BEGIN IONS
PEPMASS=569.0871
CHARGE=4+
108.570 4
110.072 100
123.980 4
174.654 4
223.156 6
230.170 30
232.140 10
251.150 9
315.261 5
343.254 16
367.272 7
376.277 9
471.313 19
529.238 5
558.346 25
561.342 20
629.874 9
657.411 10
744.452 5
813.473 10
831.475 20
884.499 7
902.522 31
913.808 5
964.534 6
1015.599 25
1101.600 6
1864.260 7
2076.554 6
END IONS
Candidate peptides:
* (tmt)-LQSVSSAIHLC(cam)DK(tmt)K(tmt) (confidence 0.99)
PTMs: a TMT 6/10/11-plex tag on the N-terminus, carbamidomethylation on C11, a TMT 6/10/11-plex tag on K13 and a TMT 6/10/11-plex tag on K14
Theoretical neutral mass: 2272.3182 Da
Precursor error: +0.5 ppm
Share of listed intensity explained: 86%
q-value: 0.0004
Source protein: Receptor-interacting serine/threonine-protein kinase 2 (RIPK2, O43353)
Residues: 314-327
Species: Homo sapiens
Residues whose order the peaks leave open: L10-D12
Fragment ions:
y1 +K(tmt): 376.28
y2(2+) +K(tmt): 367.27
y5(2+) +LC(cam)D: 561.34
y6(2+) +H: 629.87
b1 +(tmt)-L: 343.25
b2 +Q: 471.31
b3 +S: 558.35
b4 +V: 657.41
b5 +S: 744.45
b6 +S: 831.48
b7 +A: 902.52
b8 +I: 1015.60
b6-18: 813.47
b7-18: 884.50
a1: 315.26
IH-28 internal: 223.16
IH internal: 251.15
Imm-H: 110.07
tag ion: 230.17

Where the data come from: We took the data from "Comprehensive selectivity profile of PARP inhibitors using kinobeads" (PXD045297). Sample organism: Homo sapiens. Proteins were subjected to digestion with trypsin.